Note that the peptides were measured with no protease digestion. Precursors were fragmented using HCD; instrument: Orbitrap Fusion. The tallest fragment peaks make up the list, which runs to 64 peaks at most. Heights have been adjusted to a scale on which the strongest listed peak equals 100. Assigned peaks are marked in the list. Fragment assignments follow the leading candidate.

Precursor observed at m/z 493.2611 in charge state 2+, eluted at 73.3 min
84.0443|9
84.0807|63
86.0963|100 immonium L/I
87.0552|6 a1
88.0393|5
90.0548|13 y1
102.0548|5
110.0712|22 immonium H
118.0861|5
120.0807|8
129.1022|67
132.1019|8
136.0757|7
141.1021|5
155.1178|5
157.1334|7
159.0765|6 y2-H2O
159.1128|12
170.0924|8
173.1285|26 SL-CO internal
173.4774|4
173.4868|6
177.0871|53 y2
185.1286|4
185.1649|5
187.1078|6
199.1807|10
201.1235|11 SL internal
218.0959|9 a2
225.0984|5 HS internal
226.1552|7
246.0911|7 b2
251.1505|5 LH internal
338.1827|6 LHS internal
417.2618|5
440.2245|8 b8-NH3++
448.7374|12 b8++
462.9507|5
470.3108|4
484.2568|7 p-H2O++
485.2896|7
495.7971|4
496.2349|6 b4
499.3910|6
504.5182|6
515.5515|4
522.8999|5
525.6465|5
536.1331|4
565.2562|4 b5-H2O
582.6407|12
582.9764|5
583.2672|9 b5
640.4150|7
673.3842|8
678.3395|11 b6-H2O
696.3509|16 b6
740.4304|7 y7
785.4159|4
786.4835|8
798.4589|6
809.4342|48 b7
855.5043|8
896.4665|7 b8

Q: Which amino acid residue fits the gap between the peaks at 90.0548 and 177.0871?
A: Gap 87.0323: serine (S), residue mass 87.0320.

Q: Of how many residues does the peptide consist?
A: Peptide length = 9 residues.

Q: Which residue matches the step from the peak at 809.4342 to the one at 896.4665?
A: The residue matching the gap of 87.0323 is serine (S), residue mass 87.0320.

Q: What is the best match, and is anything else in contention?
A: NMLHSLLSA - 0.99

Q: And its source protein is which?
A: Cyclin-T1 (CCNT1, O60563), residues 662 to 670.

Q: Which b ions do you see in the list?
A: b2, b4, b5, b6, b7 and b8.